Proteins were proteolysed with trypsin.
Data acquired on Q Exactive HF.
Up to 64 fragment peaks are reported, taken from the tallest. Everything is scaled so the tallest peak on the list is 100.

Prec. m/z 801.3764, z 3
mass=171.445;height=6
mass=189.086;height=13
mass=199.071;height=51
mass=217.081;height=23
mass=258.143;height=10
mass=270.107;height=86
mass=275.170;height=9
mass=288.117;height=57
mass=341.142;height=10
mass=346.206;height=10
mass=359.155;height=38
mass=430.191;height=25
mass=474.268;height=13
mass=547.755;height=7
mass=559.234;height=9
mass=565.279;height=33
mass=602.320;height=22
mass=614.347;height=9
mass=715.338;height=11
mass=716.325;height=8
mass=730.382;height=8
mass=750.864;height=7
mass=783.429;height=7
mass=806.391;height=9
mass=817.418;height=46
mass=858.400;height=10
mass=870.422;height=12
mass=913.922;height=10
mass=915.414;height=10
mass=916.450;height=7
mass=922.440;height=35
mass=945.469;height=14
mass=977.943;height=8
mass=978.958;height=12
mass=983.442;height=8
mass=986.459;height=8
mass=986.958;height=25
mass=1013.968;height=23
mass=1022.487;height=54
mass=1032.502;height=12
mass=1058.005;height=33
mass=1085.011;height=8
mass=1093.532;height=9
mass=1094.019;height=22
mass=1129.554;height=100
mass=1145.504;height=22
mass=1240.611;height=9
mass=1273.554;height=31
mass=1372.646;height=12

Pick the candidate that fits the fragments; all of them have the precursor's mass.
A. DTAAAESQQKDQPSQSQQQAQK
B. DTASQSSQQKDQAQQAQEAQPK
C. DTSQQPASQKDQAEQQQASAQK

A (DTAAAESQQKDQPSQSQQQAQK). The matched b and y ions number 24 for A, 4 for B and 4 for C.

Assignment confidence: 99%
Fragment annotation:
  189.086 a2
  199.071 b2-H2O
  217.081 b2
  258.143 y2-NH3
  270.107 b3-H2O
  275.170 y2
  288.117 b3
  341.142 b4-H2O
  346.206 y3
  359.155 b4
  430.191 b5
  474.268 y4
  559.234 b6
  565.279 y10++
  602.320 y5
  730.382 y6
  750.864 y13++
  806.391 y14-NH3++
  817.418 y7
  870.422 y15-NH3++
  913.922 y16-NH3++
  922.440 y16++
  945.469 y8
  986.958 y17++
  1013.968 y18-NH3++
  1022.487 y18++
  1032.502 y9
  1058.005 y19++
  1085.011 y20-NH3++
  1093.532 y20++
  1129.554 y10
  1145.504 b11
  1273.554 b12
  1372.646 y12